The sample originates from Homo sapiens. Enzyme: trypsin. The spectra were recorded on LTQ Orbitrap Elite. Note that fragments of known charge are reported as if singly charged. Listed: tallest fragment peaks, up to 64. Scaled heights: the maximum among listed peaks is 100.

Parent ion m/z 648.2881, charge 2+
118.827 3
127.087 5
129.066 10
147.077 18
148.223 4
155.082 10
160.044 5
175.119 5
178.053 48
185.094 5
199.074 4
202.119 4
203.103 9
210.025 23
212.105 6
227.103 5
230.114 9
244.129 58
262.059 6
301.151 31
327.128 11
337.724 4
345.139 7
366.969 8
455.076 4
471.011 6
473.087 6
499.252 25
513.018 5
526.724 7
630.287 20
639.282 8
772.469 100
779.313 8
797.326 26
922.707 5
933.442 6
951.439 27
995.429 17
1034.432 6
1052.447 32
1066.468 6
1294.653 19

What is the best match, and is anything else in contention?
1. AGTDPSHMPTGPQ (confidence 99%)

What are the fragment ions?
- internal GP-CO, 127.09
- b_2, 129.07
- y_1, 147.08
- internal GP, 155.08
- a_3, 202.12
- b_3-H2O, 212.11
- y_2-NH3, 227.10
- b_3, 230.11
- y_2, 244.13
- y_3, 301.15
- b_4-H2O, 327.13
- b_4, 345.14
- y_5, 499.25
- b_11(2+), 526.72
- y_6, 630.29
- p-H2O(2+), 639.28
- b_8-H2O, 779.31
- b_8, 797.33
- y_9, 951.44
- b_10, 995.43
- b_11-H2O, 1034.43
- b_11, 1052.45
- y_10, 1066.47

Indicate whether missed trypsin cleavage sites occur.
No.